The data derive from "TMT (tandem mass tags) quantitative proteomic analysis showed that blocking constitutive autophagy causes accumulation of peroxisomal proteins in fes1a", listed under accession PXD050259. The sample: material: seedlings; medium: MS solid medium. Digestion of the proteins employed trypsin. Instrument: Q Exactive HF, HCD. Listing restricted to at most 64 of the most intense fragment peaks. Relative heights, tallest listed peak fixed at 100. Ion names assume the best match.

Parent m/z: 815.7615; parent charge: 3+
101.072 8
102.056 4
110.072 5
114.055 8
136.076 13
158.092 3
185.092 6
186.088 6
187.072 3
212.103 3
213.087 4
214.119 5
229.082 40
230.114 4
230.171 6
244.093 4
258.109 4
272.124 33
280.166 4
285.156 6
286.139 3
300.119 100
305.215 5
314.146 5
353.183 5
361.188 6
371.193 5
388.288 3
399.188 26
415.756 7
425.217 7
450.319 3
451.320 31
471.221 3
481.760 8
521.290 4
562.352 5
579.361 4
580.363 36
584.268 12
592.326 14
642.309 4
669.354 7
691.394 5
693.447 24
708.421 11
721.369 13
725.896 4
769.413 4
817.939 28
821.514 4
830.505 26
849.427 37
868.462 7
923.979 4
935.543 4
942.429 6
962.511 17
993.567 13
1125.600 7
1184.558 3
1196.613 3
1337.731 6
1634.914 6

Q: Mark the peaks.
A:
* 451.320 = y1 +K(+304.21)
* 580.363 = y2 +E
* 708.421 = y3 +Q
* 821.514 = y4 +L
* 935.543 = y5 +N
* 521.290 = b2 +(+304.21)-DT
* 592.326 = b3 +A
* 721.369 = b4 +E
* 849.427 = b5 +Q
* 962.511 = b6 +I
* 1196.613 = b8 +YA
* 562.352 = y2-H2O
* 691.394 = y3-NH3
* 353.183 = int EQI-H2O
* 371.193 = int EQI
* 471.221 = int NENL
* 101.072 = immonium Q
* 102.056 = immonium E
* 136.076 = immonium Y
* 305.215 = cleaved tag

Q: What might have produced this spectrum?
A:
1. (+304.21)-DTAEQIYAANENLQEK(+304.21), 99%

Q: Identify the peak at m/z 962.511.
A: Assignment for m/z 962.511: b6, i.e. the first 6 residues (DTAEQI), charge 1+.

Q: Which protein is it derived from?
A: Acetyl-coenzyme A carboxylase carboxyl transferase subunit alpha, chloroplastic (CAC3, Q9LD43), residues 636 to 651 (shared; other genes: 2).

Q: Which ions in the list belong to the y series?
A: y1, y2, y3, y4 and y5.

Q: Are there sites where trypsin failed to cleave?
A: There are none.